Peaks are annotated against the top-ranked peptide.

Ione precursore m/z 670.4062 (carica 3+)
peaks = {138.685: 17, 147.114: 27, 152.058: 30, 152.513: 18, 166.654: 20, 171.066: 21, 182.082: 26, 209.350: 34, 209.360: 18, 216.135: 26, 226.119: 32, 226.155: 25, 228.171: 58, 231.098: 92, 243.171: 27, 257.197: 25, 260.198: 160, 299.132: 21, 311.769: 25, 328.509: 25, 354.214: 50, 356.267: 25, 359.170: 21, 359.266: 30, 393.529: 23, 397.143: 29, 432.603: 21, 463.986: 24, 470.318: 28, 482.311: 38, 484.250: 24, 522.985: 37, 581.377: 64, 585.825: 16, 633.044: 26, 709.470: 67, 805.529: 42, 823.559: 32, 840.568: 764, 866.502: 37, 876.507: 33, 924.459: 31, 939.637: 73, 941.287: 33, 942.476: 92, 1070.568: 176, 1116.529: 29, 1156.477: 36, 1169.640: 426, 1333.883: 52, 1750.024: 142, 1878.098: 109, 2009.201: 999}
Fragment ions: 260.20 y2 +KL, 359.27 y3 +V, 840.57 y7, 939.64 y8 +V, 470.32 y8++, 942.48 b11, 1070.57 b12 +K, 1169.64 b13 +V, 1750.02 b18, 1878.10 b19 +K, 243.17 y2-NH3, 924.46 b11-H2O, 866.50 b18-H2O++, 2009.20 p, 216.14 int(SK), 226.12 int(PQ), 228.17 int(KV), 257.20 int(KK), 354.21 int(PQK), 356.27 int(KKV), 482.31 int(PQKK), 484.25 int(PGGGSK), 581.38 int(PQKKV), 709.47 int(PQKKVK)
Candidate: SGKRSAPGGGSKVPQKKVKL, probability 90%
Chemical formula: C87H157N29O25
Theoretical neutral mass: 2008.1905 Da
Explained intensity: 80%
Protein: Nucleophosmin (NPM1, P06748)

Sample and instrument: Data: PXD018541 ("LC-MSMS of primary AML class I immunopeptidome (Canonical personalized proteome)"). The biological source of the sample is Homo sapiens. Experimental condition: material: leukemic blasts; clinical group: acute myeloid leukemia; extract: MHC class I peptides. Enzyme: none (no digestion step). Spectrometer: Q Exactive HF.